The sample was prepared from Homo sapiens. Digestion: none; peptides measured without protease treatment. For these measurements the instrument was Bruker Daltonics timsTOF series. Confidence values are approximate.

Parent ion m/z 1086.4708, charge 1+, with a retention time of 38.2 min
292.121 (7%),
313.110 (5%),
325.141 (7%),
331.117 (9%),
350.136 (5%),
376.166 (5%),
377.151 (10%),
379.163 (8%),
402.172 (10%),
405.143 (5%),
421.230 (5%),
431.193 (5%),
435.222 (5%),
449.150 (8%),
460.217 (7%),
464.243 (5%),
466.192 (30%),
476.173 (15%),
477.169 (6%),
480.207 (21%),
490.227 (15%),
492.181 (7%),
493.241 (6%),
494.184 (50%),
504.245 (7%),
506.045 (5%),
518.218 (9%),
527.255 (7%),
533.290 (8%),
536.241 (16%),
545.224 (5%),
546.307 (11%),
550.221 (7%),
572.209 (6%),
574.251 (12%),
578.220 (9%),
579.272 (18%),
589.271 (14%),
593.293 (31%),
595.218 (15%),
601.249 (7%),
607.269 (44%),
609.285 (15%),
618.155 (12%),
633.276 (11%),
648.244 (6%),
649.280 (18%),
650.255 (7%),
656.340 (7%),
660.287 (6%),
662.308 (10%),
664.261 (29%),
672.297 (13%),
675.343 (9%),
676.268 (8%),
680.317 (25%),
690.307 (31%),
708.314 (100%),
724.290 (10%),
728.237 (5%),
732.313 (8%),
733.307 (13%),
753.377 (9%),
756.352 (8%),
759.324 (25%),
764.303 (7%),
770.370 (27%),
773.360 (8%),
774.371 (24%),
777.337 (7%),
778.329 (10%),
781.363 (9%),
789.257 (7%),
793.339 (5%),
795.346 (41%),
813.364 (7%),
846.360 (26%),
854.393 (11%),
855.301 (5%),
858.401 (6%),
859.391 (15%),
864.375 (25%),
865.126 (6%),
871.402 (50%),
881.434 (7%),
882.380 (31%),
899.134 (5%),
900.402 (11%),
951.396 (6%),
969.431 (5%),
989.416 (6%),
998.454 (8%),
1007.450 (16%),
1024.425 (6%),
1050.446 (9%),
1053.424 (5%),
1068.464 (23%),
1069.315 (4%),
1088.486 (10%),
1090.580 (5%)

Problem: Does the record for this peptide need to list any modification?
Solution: Nope.

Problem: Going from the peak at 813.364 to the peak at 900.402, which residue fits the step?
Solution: It works out to 87.038, which fits serine (S) (residue mass 87.032).

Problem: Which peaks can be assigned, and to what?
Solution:
- y2, 292.121
- y3, 379.163
- y4, 480.207
- y5, 593.293
- y6, 756.352
- y7, 813.364
- y8, 900.402
- b4, 331.117
- b5, 494.184
- b6, 607.269
- b7, 708.314
- b8, 795.346
- b9, 882.380
- b5-H2O, 476.173
- b7-H2O, 690.307
- b8-H2O, 777.337
- b9-H2O, 864.375
- a5, 466.192
- a6, 579.272
- a7, 680.317
- a9, 854.393
- prec-H2O, 1068.464
- GYLT internal, 435.222
- b5-H2O isotope, 477.169

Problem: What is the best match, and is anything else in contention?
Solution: DASGYLTSSW
Estimated confidence: 99%

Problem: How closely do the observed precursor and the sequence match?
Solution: The calculated m/z equals 1086.4738; accordingly, the error equals -2.8 ppm.